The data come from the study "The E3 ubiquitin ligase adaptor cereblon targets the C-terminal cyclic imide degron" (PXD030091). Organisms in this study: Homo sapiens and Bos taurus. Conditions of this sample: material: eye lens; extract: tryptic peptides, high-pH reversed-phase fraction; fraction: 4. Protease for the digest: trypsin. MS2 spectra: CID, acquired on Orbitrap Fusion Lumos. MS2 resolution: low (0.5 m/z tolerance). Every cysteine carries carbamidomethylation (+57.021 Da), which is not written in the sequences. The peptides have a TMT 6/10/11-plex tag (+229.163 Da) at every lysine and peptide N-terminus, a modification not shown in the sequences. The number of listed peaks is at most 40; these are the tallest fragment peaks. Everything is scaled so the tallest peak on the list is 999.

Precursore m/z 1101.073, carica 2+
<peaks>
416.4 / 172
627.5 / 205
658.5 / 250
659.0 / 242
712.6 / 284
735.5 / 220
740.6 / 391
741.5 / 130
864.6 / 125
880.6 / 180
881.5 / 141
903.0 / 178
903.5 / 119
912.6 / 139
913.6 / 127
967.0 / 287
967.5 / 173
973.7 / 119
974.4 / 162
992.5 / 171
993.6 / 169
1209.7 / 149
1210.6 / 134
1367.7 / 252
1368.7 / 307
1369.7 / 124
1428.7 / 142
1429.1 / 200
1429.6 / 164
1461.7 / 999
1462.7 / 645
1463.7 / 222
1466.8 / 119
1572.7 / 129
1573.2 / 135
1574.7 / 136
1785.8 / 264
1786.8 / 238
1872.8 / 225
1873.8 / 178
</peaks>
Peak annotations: 1461.7 y13 | 1462.7 y13 isotope | 740.6 b5 | 712.6 a5 | 1785.8 y16 | 1786.8 y16 isotope | 1872.8 y17 | 735.5 y7 | 627.5 b4 | 1873.8 y17 isotope | 416.4 b2 | 992.5 y9 | 1209.7 b9 | 1574.7 y14 | 1210.6 b9 isotope | 741.5 b5 isotope | 864.6 y8 | 1466.8 b11
Leading candidate: VSPNLPCIVQEGAMVMAR
Certainty: probable
Modified residues: only the fixed ones
Molecular formula: C91[13C]4H162N25[15N]O27S3
Explained intensity: 55%
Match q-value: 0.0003
Protein match: Pyrroline-5-carboxylate reductase 3 (PYCR3, Q58D08)
Residues: 125-142
Organism: Bos taurus
Order not fixed by the main ion series: P3-N4, P6-V9, G12-R18